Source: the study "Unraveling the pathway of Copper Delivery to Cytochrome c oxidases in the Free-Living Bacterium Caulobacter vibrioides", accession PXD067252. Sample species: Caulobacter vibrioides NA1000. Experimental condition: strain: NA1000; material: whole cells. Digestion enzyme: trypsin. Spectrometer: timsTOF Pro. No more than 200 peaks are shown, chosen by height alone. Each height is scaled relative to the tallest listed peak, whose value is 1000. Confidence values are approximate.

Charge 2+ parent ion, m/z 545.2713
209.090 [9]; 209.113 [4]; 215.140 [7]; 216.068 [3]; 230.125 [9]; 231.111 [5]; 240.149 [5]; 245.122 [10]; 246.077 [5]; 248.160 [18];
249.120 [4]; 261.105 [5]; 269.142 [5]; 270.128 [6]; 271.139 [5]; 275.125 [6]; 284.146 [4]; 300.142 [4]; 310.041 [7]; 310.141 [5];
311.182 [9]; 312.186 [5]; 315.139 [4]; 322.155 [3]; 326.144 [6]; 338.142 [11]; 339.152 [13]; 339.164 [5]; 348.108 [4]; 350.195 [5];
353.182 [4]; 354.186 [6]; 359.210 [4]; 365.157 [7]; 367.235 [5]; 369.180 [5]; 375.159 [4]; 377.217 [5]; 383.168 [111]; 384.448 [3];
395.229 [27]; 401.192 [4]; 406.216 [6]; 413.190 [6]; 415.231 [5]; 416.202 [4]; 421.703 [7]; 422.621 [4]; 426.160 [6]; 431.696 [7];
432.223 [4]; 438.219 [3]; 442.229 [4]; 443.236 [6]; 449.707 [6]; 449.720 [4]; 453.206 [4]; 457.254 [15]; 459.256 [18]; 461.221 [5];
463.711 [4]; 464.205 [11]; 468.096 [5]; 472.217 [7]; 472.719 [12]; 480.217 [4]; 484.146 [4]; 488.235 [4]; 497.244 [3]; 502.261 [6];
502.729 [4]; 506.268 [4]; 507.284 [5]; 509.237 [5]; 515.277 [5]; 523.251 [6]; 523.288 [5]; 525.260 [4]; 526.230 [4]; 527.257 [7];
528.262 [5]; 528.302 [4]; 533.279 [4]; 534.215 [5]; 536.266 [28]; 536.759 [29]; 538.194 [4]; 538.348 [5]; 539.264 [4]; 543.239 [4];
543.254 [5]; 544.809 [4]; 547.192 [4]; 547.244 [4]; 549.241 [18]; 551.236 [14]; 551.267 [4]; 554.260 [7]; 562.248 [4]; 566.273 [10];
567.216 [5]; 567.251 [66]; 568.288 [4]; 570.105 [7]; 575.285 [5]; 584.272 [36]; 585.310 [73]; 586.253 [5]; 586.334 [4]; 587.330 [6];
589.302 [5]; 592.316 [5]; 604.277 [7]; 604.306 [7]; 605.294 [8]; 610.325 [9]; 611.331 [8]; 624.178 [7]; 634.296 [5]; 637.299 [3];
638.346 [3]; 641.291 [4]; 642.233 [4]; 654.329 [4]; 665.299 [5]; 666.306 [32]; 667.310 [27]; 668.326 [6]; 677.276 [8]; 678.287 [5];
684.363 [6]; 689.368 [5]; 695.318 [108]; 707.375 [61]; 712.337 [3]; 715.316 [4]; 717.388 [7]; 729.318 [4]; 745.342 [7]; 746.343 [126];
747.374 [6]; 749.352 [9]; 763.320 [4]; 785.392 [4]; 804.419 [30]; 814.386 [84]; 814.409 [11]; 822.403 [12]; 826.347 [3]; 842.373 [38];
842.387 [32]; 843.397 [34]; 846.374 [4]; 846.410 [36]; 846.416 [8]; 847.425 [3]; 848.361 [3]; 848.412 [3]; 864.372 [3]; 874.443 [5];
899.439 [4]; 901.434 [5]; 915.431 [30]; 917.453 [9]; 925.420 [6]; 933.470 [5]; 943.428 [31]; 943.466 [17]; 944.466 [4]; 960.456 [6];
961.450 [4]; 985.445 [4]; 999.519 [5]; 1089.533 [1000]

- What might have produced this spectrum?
  [-17.0265]-QRDPSQFTK (confidence 99%)

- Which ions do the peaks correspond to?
  240.149 = a2, 248.160 = y2, 275.125 = b5-H2O++, 339.152 = b6-H2O++, 354.186 = y6++, 365.157 = b3-H2O, 377.217 = y3-H2O, 383.168 = b3, 395.229 = y3, 463.711 = b8-NH3++, 472.217 = b8++, 480.217 = b4, 506.268 = y4-NH3, 523.288 = y4, 536.266 = precursor-H2O++, 536.759 = precursor-NH3++, 549.241 = b5-H2O, 567.251 = b5, 592.316 = y5-H2O, 610.325 = y5, 689.368 = y6-H2O, 695.318 = b6, 707.375 = y6, 814.386 = a7, 822.403 = y7, 842.373 = b7, 915.431 = a8, 925.420 = b8-H2O, 943.428 = b8, 1089.533 = precursor
Likely also present: TGESLDSGVAR, 2+, precursor 546.27. Ions: 488.235 = b5, 604.306 = y6, 717.388 = y7, 804.419 = y8, 933.470 = y9